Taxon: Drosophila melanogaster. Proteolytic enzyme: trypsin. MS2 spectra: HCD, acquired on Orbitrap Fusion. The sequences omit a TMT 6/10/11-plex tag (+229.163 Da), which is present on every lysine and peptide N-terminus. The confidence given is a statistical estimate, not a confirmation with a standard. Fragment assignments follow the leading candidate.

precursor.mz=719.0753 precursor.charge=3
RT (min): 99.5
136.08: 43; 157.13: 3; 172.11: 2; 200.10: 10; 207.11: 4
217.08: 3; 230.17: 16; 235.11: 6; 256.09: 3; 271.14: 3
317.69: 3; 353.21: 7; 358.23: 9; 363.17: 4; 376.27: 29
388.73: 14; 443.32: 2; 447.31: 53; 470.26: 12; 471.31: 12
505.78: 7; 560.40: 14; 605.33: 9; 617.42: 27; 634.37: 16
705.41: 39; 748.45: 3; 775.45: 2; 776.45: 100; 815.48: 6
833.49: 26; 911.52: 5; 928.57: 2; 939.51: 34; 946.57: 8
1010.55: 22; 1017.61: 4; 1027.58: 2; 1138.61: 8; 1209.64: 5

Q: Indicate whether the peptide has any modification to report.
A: No modification to report.

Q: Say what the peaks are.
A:
m/z 376.27: y1 +K
m/z 447.31: y2 +A
m/z 560.40: y3 +I
m/z 617.42: y4 +G
m/z 833.49: y6 +DT
m/z 946.57: y7 +I
m/z 1017.61: y8 +A
m/z 358.23: b1 +Q
m/z 471.31: b2 +I
m/z 634.37: b3 +Y
m/z 705.41: b4 +A
m/z 776.45: b5 +A
m/z 939.51: b6 +Y
m/z 1010.55: b7 +A
m/z 1138.61: b8 +Q
m/z 1209.64: b9 +A
m/z 815.48: y6-H2O
m/z 928.57: y7-H2O
m/z 443.32: a2
m/z 748.45: a5
m/z 911.52: a6
m/z 172.11: AQ-CO internal
m/z 200.10: AQ internal
m/z 207.11: YA-CO internal
m/z 217.08: DT internal
m/z 235.11: YA internal
m/z 271.14: AQA internal
m/z 363.17: YAQ internal
m/z 136.08: immonium Y
m/z 230.17: whole tag

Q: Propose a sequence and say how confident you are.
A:
  QIYAAYAQAIDTGIAK | 99%

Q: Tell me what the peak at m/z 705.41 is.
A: m/z 705.41 represents b4, namely the first 4 residues (QIYA), charge 1+.

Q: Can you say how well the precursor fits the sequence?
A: The error is -2.3 ppm relative to the theoretical m/z of 719.0770.

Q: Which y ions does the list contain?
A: y1, y2, y3, y4, y6, y7 and y8.